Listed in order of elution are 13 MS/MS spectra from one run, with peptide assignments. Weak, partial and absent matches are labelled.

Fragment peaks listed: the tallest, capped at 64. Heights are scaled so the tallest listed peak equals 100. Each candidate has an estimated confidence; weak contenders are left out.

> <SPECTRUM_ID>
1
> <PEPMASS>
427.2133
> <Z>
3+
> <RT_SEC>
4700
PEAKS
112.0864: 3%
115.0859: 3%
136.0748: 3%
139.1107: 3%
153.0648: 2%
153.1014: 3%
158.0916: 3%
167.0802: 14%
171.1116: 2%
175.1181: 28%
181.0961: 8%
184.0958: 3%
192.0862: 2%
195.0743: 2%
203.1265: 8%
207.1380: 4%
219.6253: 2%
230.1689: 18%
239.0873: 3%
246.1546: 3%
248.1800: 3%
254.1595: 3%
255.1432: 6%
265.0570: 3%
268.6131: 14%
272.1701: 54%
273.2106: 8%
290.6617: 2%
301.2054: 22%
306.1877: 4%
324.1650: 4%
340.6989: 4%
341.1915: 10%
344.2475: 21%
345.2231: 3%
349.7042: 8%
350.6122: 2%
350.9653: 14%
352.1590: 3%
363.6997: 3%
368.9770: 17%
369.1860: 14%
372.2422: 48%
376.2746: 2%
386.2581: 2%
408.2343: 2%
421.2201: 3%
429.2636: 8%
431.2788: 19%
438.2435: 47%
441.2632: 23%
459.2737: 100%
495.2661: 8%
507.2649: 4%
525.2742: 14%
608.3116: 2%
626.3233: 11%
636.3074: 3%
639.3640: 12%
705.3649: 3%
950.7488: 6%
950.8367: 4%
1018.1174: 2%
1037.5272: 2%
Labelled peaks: 112.0864 imm. R-NH3; 158.0916 y1-NH3; 175.1181 y1; 219.6253 y4-H3PO4++; 230.1689 cleaved tag; 254.1595 y2-H2O; 255.1432 y2-NH3; 265.0570 internal PS[+79.9663]; 268.6131 y4++; 272.1701 y2; 273.2106 a1; 301.2054 b1; 341.1915 y3-H3PO4; 344.2475 a2; 372.2422 b2; 431.2788 a3; 438.2435 y4-H3PO4; 441.2632 b3-H2O; 459.2737 b3; 525.2742 y5-H3PO4; 626.3233 y6-H3PO4; 639.3640 b5-H2O
Best match: [+229.1629]-AASPTSPS[+79.9663]PR
Reliability: firm

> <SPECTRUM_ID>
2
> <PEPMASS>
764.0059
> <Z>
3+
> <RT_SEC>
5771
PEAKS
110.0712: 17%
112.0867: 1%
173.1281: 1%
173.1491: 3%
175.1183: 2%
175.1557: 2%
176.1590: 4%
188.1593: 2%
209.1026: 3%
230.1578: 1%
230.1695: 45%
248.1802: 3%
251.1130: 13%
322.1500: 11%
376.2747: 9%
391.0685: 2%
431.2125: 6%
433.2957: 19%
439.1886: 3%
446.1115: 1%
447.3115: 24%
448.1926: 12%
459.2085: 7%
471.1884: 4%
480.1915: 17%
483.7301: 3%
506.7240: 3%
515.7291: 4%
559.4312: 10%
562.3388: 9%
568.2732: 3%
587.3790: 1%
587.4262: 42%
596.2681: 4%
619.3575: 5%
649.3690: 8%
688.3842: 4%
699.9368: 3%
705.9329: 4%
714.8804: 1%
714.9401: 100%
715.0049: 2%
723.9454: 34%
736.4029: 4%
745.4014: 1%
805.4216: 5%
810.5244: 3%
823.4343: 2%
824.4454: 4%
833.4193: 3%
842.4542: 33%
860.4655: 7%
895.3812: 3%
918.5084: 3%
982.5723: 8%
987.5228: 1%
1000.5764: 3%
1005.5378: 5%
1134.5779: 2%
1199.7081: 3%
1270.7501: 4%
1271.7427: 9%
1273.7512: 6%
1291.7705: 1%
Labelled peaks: 110.0712 imm. H; 230.1695 cleaved tag; 251.1130 b2; 322.1500 b3; 376.2747 y1; 431.2125 a4; 433.2957 y2; 459.2085 b4; 471.1884 b8-H2O++; 480.1915 b8++; 562.3388 y3; 568.2732 a5; 596.2681 b5; 649.3690 y4; 736.4029 y5; 805.4216 y6-H2O; 823.4343 y6; 895.3812 b8-CH4SO; 918.5084 y7-H2O; 1005.5378 y8-H3PO4; 1134.5779 y9-H3PO4
Best match: [+42.0106]-AHAHHTM[+15.9949]DVES[+79.9663]LSSSEGK[+229.1629]
Reliability: tentative
Alternatives: [+42.0106]-AHAHHTM[+15.9949]DVESLS[+79.9663]SSEGK[+229.1629] - tentative
The peaks do not settle the modification site.

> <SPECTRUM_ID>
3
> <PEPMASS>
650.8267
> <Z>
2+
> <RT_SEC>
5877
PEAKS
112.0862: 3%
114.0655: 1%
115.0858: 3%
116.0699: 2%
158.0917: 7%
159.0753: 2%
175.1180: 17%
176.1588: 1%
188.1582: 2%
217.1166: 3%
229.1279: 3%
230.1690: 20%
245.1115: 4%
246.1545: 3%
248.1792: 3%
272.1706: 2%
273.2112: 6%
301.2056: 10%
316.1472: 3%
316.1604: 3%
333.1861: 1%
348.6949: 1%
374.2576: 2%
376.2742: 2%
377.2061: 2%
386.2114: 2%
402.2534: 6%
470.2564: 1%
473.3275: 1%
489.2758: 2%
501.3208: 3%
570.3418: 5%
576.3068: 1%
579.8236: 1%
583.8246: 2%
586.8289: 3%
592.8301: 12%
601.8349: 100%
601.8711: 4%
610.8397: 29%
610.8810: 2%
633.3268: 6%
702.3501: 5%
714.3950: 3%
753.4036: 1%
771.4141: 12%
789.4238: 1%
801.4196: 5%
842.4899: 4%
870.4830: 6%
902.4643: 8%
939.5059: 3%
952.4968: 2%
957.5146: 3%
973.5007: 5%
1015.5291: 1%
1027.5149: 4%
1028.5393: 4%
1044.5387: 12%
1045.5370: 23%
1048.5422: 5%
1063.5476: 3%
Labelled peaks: 112.0862 imm. R-NH3; 158.0917 y1-NH3; 159.0753 internal SA; 175.1180 y1; 229.1279 y2-NH3; 230.1690 cleaved tag; 246.1545 y2; 273.2112 a1; 301.2056 b1; 316.1604 y3-NH3; 333.1861 y3; 374.2576 a2; 402.2534 b2; 473.3275 a3; 489.2758 y5; 501.3208 b3; 570.3418 b4-H3PO4; 576.3068 y6; 601.8349 parent-H3PO4++; 633.3268 y7; 702.3501 y8-H3PO4; 714.3950 b6-H3PO4; 771.4141 b7-H3PO4; 801.4196 y9-H3PO4; 870.4830 b8-H3PO4; 902.4643 y10-H3PO4; 957.5146 b9-H3PO4
Best match: [+229.1629]-ATVS[+79.9663]GSGVSAR
Reliability: firm

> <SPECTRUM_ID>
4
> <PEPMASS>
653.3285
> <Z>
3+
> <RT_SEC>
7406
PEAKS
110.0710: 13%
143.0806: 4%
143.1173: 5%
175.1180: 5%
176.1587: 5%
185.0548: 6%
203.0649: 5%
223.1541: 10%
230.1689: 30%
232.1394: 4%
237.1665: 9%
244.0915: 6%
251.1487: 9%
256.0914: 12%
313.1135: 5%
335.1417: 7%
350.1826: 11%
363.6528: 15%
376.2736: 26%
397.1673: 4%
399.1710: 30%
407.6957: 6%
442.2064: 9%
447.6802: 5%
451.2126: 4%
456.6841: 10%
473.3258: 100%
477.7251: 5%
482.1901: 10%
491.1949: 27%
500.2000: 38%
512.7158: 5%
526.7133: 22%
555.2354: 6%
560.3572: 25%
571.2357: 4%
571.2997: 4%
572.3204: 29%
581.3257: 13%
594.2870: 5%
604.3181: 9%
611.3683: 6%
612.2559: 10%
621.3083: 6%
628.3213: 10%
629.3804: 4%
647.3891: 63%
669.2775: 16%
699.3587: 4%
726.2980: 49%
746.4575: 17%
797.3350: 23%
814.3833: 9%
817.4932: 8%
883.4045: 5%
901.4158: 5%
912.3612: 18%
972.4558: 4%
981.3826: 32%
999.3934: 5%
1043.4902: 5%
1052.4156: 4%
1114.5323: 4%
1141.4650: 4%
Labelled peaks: 143.0806 internal AA; 185.0548 internal DS-H2O; 203.0649 internal DS; 230.1689 cleaved tag; 237.1665 y2++; 244.0915 internal GAD; 376.2736 y1; 397.1673 b1; 473.3258 y2; 555.2354 b3; 560.3572 y3; 571.2997 b5-H3PO4; 612.2559 b4; 628.3213 b6-H3PO4; 629.3804 y4-H2O; 647.3891 y4; 669.2775 b5; 699.3587 b7-H3PO4; 726.2980 b6; 746.4575 y5; 797.3350 b7; 814.3833 b8-H3PO4; 817.4932 y6; 901.4158 b9-H3PO4; 912.3612 b8; 972.4558 b10-H3PO4; 981.3826 b9-H2O; 999.3934 b9; 1043.4902 b11-H3PO4; 1052.4156 b10-H2O; 1114.5323 b12-H3PO4; 1141.4650 b11
Best match: [+229.1629]-S[+79.9663]TGGGGADSAAAVSSPK[+229.1629]
Reliability: good
Alternatives: [+229.1629]-ST[+79.9663]GGGGADSAAAVSSPK[+229.1629] - speculative
The peaks do not settle the modification site.

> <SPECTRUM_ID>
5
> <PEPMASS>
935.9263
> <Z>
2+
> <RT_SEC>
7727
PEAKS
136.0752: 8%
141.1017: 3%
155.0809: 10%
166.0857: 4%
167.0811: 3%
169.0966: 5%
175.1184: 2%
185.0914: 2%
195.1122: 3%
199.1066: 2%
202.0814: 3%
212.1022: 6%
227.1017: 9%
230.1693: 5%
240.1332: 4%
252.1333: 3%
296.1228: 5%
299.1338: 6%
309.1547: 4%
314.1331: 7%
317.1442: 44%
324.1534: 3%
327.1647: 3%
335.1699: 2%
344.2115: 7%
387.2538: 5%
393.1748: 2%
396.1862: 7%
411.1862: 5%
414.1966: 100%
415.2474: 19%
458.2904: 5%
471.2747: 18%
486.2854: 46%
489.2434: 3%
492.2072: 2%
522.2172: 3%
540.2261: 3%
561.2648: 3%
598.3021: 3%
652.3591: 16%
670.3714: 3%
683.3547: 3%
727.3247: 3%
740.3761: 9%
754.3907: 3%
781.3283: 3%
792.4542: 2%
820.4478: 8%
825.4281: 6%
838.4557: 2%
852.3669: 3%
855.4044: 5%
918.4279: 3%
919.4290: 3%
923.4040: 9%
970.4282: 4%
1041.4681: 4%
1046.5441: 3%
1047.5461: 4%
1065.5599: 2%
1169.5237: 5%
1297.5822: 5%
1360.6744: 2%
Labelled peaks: 141.1017 internal AP-CO; 155.0809 internal PG; 167.0811 internal PS-H2O; 169.0966 internal AP; 185.0914 internal PS; 195.1122 internal PP; 199.1066 internal PE-CO; 202.0814 y3-H2O; 212.1022 internal PGG; 227.1017 internal PE; 230.1693 cleaved tag; 240.1332 internal AAP; 252.1333 internal PPG; 296.1228 internal EPS-H2O; 299.1338 y4-H2O; 309.1547 internal PPGG; 314.1331 internal EPS; 317.1442 y4; 324.1534 internal PEP; 344.2115 b1; 387.2538 a2; 396.1862 y5-H2O; 411.1862 internal PEPS; 414.1966 y5; 415.2474 b2; 458.2904 a3; 486.2854 b3; 540.2261 internal PEPSE; 652.3591 b5-H3PO4; 727.3247 y8; 820.4478 b7-H3PO4; 918.4279 b7; 1046.5441 b9-H3PO4
Best match: [+229.1629]-NAAPS[+79.9663]PAPEPSEPPGGS
Reliability: tentative
Alternatives: [+229.1629]-NAAPSPAPEPS[+79.9663]EPPGGS - tentative
The peaks do not settle the modification site.

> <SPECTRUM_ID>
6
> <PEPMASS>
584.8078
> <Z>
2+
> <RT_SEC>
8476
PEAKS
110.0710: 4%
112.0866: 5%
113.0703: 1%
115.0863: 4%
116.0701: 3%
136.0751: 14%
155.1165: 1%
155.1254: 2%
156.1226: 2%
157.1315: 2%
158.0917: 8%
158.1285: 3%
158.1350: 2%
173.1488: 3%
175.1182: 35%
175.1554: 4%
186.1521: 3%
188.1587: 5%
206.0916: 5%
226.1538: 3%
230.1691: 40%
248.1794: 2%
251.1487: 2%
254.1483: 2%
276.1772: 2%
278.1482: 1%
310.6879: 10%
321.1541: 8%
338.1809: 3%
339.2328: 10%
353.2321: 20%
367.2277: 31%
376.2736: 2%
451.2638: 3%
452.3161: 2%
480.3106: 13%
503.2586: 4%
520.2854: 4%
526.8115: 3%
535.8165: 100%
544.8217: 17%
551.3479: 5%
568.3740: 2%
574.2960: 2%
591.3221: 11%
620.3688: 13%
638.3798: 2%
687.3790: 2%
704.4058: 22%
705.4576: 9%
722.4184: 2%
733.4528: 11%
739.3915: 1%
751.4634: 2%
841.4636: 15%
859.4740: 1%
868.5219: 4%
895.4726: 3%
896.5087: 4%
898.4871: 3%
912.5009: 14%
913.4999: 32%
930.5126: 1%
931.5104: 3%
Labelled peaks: 110.0710 imm. H; 112.0866 imm. R-NH3; 136.0751 imm. Y; 158.0917 y1-NH3; 175.1182 y1; 230.1691 cleaved tag; 310.6879 b4-H3PO4++; 321.1541 y2-NH3; 338.1809 y2; 339.2328 a1; 367.2277 b1; 451.2638 y3; 452.3161 a2; 480.3106 b2; 520.2854 y4-H3PO4; 535.8165 parent-H3PO4++; 551.3479 b3; 591.3221 y5-H3PO4; 620.3688 b4-H3PO4; 704.4058 y6-H3PO4; 733.4528 b5-H3PO4; 896.5087 b6-H3PO4
Best match: [+229.1629]-HLAS[+79.9663]LYR
Reliability: firm

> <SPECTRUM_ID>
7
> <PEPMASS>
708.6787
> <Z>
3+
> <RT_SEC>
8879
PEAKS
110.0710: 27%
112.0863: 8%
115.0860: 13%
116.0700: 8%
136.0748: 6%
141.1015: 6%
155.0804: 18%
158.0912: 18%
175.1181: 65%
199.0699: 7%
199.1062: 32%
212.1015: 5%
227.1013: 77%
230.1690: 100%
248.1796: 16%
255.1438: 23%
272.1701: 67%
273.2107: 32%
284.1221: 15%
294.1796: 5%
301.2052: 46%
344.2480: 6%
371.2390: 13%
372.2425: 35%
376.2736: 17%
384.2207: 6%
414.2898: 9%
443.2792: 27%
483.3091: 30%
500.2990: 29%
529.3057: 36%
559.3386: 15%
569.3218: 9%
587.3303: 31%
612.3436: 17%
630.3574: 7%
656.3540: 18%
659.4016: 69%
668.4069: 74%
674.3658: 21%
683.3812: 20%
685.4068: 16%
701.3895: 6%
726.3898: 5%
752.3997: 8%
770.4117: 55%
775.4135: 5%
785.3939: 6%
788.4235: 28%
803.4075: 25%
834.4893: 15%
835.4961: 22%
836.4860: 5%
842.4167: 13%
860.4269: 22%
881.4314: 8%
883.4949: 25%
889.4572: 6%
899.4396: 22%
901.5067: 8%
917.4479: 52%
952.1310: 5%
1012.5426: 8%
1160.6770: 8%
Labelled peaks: 112.0863 imm. R-NH3; 155.0804 internal GP; 158.0912 y1-NH3; 175.1181 y1; 199.1062 internal PE-CO; 212.1015 internal GGP; 227.1013 internal PE; 230.1690 cleaved tag; 255.1438 y2-NH3; 272.1701 y2; 273.2107 a1; 284.1221 internal GPE; 301.2052 b1; 344.2480 a2; 371.2390 y3; 372.2425 b2; 443.2792 b3; 500.2990 b4; 529.3057 y5; 559.3386 a5; 569.3218 b5-H2O; 587.3303 b5; 612.3436 y6-H2O; 630.3574 y6; 656.3540 b6-H2O; 674.3658 b6; 683.3812 y7-H2O; 701.3895 y7; 770.4117 y8-H3PO4; 775.4135 a7; 785.3939 b7-H2O; 803.4075 b7; 842.4167 b8-H2O; 860.4269 b8; 883.4949 y9-H3PO4; 889.4572 a9; 899.4396 b9-H2O; 917.4479 b9; 1012.5426 y10-H3PO4
Best match: [+229.1629]-AAAGSSEGGPELS[+79.9663]ATGTVPR
Reliability: fair
Alternatives: [+229.1629]-AAAGSSEGGPELSAT[+79.9663]GTVPR - speculative
The peaks do not settle the modification site.

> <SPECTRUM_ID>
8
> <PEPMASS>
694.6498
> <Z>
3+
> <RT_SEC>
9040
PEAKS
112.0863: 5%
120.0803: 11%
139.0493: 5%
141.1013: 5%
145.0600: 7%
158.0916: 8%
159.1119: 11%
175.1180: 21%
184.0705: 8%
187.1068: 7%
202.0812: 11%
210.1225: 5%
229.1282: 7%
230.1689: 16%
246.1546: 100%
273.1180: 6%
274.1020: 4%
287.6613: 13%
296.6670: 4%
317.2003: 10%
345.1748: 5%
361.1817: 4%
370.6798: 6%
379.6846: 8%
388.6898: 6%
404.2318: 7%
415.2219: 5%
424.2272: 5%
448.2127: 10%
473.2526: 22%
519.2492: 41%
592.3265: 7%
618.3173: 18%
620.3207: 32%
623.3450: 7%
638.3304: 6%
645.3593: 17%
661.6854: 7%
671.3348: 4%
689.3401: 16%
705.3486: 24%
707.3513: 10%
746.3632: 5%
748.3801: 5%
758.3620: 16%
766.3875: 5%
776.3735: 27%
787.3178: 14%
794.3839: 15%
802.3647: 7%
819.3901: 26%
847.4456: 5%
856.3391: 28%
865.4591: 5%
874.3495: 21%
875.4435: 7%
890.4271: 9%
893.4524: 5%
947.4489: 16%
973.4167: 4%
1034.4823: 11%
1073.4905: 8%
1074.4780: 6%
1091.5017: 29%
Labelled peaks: 112.0863 imm. R-NH3; 120.0803 imm. F; 145.0600 internal GS; 158.0916 y1-NH3; 159.1119 internal SV-CO; 175.1180 y1; 184.0705 internal NS-H2O; 187.1068 internal SV; 202.0812 internal NS; 229.1282 y2-NH3; 230.1689 cleaved tag; 246.1546 y2; 273.1180 internal ANS; 274.1020 internal ASD; 317.2003 b1; 345.1748 internal SVAS; 361.1817 y3; 404.2318 b2; 448.2127 y4; 473.2526 b3-H3PO4; 519.2492 y5; 618.3173 y6; 620.3207 b4-H3PO4; 705.3486 y7; 707.3513 b5-H3PO4; 787.3178 b5-H2O; 794.3839 b6-H3PO4; 802.3647 y8-NH3; 819.3901 y8; 874.3495 b6-H2O; 890.4271 y9; 893.4524 b7-H3PO4; 947.4489 y10; 973.4167 b7-H2O; 1034.4823 y11; 1073.4905 y12-H2O; 1074.4780 y12-NH3; 1091.5017 y12
Best match: [+229.1629]-SSS[+79.9663]FSSVGSGANSVASDAR
Reliability: fair
Alternatives: [+229.1629]-SSSFS[+79.9663]SVGSGANSVASDAR - speculative
The peaks do not settle the modification site.

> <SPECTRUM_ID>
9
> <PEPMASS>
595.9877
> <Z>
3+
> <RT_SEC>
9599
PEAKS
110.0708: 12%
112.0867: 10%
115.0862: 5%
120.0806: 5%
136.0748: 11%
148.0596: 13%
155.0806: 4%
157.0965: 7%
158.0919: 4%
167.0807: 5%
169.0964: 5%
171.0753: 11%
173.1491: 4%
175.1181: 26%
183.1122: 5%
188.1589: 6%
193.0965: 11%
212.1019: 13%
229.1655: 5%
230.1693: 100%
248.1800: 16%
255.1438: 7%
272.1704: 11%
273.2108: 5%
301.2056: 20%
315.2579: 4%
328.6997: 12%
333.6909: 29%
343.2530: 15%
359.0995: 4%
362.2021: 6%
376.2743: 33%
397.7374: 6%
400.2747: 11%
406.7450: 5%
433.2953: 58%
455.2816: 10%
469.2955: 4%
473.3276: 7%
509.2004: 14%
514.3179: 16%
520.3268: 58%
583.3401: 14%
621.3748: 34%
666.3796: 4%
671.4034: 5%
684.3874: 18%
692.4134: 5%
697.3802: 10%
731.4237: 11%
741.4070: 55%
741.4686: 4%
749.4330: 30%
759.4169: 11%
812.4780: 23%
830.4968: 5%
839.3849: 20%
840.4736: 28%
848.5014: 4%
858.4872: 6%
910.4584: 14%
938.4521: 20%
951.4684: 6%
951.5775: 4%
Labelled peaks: 157.0965 internal GV; 230.1693 cleaved tag; 315.2579 a1; 343.2530 b1; 376.2743 y1; 400.2747 b2; 433.2953 y2; 514.3179 b3; 520.3268 y3; 583.3401 b4-H3PO4; 621.3748 y4; 684.3874 b5-H3PO4; 692.4134 y5; 731.4237 y6-H2O; 741.4070 b6-H3PO4; 749.4330 y6; 830.4968 y7-H2O; 839.3849 b6; 840.4736 b7-H3PO4; 848.5014 y7; 910.4584 a7; 938.4521 b7
Best match: [+229.1629]-LGNS[+79.9663]TGVVGATSGK[+229.1629]
Reliability: good
Alternatives: [+229.1629]-LGNST[+79.9663]GVVGATSGK[+229.1629] - speculative
The peaks do not settle the modification site.

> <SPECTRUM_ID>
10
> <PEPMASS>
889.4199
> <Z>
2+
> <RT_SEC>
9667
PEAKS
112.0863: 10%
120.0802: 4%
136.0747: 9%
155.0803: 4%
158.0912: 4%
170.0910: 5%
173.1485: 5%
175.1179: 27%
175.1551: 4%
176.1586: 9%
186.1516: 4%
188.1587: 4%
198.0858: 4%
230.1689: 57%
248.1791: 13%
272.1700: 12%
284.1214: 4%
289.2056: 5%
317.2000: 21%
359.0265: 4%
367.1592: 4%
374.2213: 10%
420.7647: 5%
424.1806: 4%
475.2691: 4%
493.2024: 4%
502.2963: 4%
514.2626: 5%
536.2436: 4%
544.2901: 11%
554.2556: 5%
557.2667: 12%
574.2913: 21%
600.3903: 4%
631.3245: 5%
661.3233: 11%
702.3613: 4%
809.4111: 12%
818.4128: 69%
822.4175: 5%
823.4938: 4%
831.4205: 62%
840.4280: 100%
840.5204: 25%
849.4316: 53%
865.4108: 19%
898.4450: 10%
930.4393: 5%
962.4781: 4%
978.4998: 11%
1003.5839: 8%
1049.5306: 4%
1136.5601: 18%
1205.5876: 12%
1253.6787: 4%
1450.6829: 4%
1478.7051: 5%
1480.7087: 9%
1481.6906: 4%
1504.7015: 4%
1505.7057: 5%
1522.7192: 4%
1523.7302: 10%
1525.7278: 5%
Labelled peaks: 112.0863 imm. R-NH3; 120.0802 imm. F; 158.0912 y1-NH3; 175.1179 y1; 230.1689 cleaved tag; 289.2056 a1; 317.2000 b1; 374.2213 b2; 475.2691 b3; 544.2901 b4-H3PO4; 557.2667 y6-NH3; 574.2913 y6; 631.3245 b5-H3PO4; 661.3233 y7; 702.3613 b6-H3PO4; 840.4280 parent-H3PO4++; 865.4108 y9; 978.4998 y10; 1049.5306 y11; 1136.5601 y12; 1205.5876 y13-H3PO4
Best match: [+229.1629]-SGTS[+79.9663]SALGFSPGSTGR
Reliability: firm

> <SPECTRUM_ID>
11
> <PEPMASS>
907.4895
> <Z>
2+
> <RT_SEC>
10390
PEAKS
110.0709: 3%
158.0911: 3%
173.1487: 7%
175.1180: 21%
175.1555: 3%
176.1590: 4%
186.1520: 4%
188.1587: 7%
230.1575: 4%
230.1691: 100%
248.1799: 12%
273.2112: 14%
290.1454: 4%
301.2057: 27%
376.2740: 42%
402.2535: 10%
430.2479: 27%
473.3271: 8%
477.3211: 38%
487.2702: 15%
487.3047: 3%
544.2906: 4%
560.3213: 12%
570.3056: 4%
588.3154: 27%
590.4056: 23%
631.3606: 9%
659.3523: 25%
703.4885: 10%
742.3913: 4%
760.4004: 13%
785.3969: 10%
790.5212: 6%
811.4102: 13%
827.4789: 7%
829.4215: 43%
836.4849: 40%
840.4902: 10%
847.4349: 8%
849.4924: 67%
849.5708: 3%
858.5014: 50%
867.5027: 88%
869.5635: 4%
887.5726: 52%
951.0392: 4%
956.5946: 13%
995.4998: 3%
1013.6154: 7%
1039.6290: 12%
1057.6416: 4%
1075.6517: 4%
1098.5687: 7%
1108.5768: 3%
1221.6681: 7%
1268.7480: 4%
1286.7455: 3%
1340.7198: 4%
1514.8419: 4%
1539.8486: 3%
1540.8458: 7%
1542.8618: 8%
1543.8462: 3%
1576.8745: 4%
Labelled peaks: 230.1691 cleaved tag; 273.2112 a1; 301.2057 b1; 376.2740 y1; 402.2535 a2; 430.2479 b2; 477.3211 y2; 487.2702 b3; 560.3213 a4; 570.3056 b4-H2O; 588.3154 b4; 590.4056 y3; 631.3606 a5; 659.3523 b5; 703.4885 y4; 742.3913 b6-H2O; 760.4004 b6; 790.5212 y5; 829.4215 b7-H3PO4; 858.5014 parent-H3PO4++; 869.5635 y6-H2O; 887.5726 y6; 956.5946 y7-H3PO4; 1057.6416 y8-H3PO4; 1286.7455 y11-H3PO4; 1340.7198 b12-H3PO4
Best match: [+229.1629]-AEGTATS[+79.9663]PSLLTK[+229.1629]
Reliability: firm

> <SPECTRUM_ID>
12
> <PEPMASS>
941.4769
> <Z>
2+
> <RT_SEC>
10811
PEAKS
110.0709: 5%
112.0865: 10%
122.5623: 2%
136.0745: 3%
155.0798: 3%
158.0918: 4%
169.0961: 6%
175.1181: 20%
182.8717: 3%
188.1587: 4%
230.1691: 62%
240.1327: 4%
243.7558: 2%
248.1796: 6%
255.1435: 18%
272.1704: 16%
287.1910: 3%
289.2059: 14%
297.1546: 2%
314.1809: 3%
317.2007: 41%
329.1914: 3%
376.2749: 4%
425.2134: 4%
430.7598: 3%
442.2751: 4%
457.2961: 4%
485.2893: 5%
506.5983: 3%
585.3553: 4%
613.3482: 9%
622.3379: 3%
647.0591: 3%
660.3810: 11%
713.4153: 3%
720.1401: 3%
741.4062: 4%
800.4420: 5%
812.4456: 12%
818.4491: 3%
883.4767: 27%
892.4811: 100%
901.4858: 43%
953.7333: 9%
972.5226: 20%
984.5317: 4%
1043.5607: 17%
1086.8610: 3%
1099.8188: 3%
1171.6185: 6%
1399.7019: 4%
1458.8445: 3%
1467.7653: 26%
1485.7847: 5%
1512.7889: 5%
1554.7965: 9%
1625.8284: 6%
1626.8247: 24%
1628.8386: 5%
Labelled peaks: 112.0865 imm. R-NH3; 158.0918 y1-NH3; 169.0961 internal PA; 175.1181 y1; 230.1691 cleaved tag; 255.1435 y2-NH3; 272.1704 y2; 289.2059 a1; 297.1546 internal PAQ; 317.2007 b1; 425.2134 internal PAQQ; 442.2751 y4; 457.2961 a3; 485.2893 b3; 585.3553 a4; 613.3482 b4; 660.3810 y6; 713.4153 a5; 741.4062 b5; 800.4420 y8-H3PO4; 812.4456 b6; 883.4767 b7; 892.4811 parent-H3PO4++; 901.4858 y9-H3PO4; 972.5226 y10-H3PO4; 984.5317 b8; 1043.5607 y11-H3PO4; 1171.6185 y12-H3PO4; 1399.7019 b13-H3PO4; 1467.7653 y15-H3PO4; 1512.7889 b14-H3PO4
Best match: [+229.1629]-SPAQQAATAS[+79.9663]FAGLPR
Reliability: good
Alternatives: [+229.1629]-SPAQQAAT[+79.9663]ASFAGLPR - speculative
The peaks do not settle the modification site.

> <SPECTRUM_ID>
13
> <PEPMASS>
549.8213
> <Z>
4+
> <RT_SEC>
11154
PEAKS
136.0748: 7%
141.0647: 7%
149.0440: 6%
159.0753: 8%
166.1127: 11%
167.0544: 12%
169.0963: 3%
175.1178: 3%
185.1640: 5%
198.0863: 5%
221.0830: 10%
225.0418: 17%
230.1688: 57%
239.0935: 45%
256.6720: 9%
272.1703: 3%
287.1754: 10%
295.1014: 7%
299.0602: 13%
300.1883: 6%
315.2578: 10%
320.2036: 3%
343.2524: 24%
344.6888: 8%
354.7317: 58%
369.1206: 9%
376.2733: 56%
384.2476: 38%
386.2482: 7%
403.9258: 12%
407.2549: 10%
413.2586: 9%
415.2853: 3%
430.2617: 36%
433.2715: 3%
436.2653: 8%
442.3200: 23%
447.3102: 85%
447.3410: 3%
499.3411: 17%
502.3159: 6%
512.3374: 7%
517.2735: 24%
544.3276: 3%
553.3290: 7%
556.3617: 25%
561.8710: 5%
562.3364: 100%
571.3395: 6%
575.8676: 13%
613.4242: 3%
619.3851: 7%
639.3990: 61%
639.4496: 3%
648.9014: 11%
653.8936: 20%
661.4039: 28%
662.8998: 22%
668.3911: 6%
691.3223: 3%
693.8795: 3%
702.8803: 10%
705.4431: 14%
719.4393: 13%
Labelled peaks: 230.1688 cleaved tag; 300.1883 internal SLV; 315.2578 a1; 343.2524 b1; 376.2733 y1; 415.2853 internal GK[+229.1629]; 442.3200 b2; 447.3102 y2; 499.3411 b3; 502.3159 internal GK[+229.1629]S; 512.3374 internal PGK[+229.1629]; 544.3276 y3-H2O; 556.3617 b4; 562.3364 y3; 575.8676 b8-H3PO4++; 619.3851 b9-H3PO4++; 639.3990 b5-H3PO4; 661.4039 y4; 662.8998 b10-H3PO4++; 702.8803 b10-H2O++; 719.4393 b11-H3PO4++
Best match: [+229.1629]-LVGGT[+79.9663]PGK[+229.1629]SSLVDAK[+229.1629]
Reliability: firm

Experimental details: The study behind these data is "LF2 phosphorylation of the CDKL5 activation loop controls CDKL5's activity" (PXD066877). Taxonomy: Chlamydomonas reinhardtii. Sample conditions: method: TMT 6-plex, Q Exactive Plus. Protein digestion was performed with trypsin. The fragmentation method was HCD.